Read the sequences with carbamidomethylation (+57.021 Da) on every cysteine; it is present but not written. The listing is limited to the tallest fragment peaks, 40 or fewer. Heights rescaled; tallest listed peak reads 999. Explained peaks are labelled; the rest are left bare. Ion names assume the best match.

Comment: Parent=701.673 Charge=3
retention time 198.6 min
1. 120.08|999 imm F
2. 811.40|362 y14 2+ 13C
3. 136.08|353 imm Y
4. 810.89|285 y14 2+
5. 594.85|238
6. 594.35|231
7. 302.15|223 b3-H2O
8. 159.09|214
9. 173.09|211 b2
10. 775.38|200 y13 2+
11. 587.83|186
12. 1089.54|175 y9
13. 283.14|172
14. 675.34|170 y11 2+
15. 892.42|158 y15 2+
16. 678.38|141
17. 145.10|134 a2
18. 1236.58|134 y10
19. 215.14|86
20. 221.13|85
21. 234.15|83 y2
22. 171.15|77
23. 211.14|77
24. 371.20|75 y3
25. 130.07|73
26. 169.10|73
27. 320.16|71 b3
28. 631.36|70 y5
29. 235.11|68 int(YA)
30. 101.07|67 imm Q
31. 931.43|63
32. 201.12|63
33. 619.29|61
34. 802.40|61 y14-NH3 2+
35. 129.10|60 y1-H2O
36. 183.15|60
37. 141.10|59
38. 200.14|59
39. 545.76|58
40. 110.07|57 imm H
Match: ATFYAAEIM[+15.9949]CGLQFLHSK [high, 99%]
Explained intensity: 66%

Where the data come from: Organism(s): Homo sapiens. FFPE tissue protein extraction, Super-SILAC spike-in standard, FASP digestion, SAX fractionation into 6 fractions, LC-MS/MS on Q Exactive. The sample: material: prostate tissue (FFPE); method: Super-SILAC spike-in, Q Exactive; extract: whole cell protein extract, FASP, SAX fractionated. The peptides result from digestion with trypsin. Fragmentation: HCD.